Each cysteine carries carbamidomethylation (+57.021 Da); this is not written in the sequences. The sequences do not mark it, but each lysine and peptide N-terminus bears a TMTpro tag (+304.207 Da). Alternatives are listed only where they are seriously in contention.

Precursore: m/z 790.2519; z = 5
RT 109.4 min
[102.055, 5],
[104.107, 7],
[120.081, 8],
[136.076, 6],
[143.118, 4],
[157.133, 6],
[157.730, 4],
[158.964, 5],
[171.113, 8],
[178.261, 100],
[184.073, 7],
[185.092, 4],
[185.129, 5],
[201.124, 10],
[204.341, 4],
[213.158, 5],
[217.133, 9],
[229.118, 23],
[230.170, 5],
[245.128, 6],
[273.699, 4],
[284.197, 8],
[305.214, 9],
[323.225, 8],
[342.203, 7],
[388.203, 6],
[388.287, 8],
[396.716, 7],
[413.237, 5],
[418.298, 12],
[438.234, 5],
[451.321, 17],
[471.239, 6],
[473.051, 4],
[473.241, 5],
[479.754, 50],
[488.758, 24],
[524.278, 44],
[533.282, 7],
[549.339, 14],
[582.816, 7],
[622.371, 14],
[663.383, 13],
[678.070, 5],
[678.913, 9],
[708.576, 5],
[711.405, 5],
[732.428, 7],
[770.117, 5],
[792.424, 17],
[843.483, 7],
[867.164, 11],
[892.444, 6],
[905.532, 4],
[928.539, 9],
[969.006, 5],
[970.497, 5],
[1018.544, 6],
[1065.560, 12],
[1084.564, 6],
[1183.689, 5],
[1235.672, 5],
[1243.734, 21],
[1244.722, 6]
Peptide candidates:
  LMNETTAVALAYGIYKQDLPALEEKPR (99%)
PTMs: only the fixed ones
Chemical formula: C160[13C]21H295N37[15N]6O51S
Monoisotopic mass: 3946.2059 Da
Protein match: Heat shock 70 kDa protein 4 (Hspa4, Q61316)
Residues: 170-196
Species: Mus musculus
Explained peaks: Imm-E 102.055, Imm-Y 136.076, internal VAL 284.197, whole tag 305.214, b(1) 418.298, b(2) 549.339, y(8)^2+ 622.371, b(3) 663.383, y(12)^3+ 678.070, y(9)^2+ 678.913, y(13)^3+ 732.428, y(14)^3+ 770.117, b(4) 792.424, y(16)^3+ 843.483, y(17)^3+ 867.164, y(19)^3+ 928.539, b(7) 1065.560, b(9) 1235.672, y(8) 1243.734

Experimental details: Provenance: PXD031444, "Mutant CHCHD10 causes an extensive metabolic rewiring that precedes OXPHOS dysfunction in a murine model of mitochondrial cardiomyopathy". The biological source of the sample is Mus musculus. Conditions of this sample: material: heart. Proteolysis: trypsin. Fragment spectra were generated by HCD and measured on Orbitrap Fusion Lumos.